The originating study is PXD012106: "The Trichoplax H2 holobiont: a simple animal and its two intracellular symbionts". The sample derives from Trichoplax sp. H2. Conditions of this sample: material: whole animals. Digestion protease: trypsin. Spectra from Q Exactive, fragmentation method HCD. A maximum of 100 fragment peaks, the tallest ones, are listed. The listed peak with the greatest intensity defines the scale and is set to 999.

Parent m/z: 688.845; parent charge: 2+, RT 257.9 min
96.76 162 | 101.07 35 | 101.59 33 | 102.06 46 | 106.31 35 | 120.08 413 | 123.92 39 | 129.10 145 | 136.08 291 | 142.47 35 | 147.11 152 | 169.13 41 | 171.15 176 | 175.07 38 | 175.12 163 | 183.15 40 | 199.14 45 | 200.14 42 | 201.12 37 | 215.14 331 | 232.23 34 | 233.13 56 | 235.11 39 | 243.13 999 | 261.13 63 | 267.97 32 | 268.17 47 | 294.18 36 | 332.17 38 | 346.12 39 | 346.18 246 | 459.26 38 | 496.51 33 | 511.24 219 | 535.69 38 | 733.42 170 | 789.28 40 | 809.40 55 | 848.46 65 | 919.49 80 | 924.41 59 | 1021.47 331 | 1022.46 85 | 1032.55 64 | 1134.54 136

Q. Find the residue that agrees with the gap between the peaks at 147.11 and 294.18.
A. Measured gap 147.07 versus residue mass 147.07: a match to phenylalanine (F).

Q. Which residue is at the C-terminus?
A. Lysine, i.e. K.

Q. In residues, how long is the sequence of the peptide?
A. 11 residues.

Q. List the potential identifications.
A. IELPDWQNSFK
Estimated confidence: very high, 99%

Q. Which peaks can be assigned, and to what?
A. 101.07 is Imm-Q | 102.06 is Imm-E | 120.08 is Imm-F | 129.10 is y1-18 | 147.11 is y1 | 215.14 is a2 | 235.11 is int(SF) | 243.13 is b2 | 294.18 is y2 | 511.24 is y8^2 | 809.40 is y6 | 924.41 is y7 | 1021.47 is y8 | 1134.54 is y9
Likely co-fragmented peptide: VVM[+15.9949]LADPVAAFTK [z=2] - 199.14 is b2 | 346.18 is b3 | 459.26 is b4 | 733.42 is y7 | 848.46 is y8 | 919.49 is y9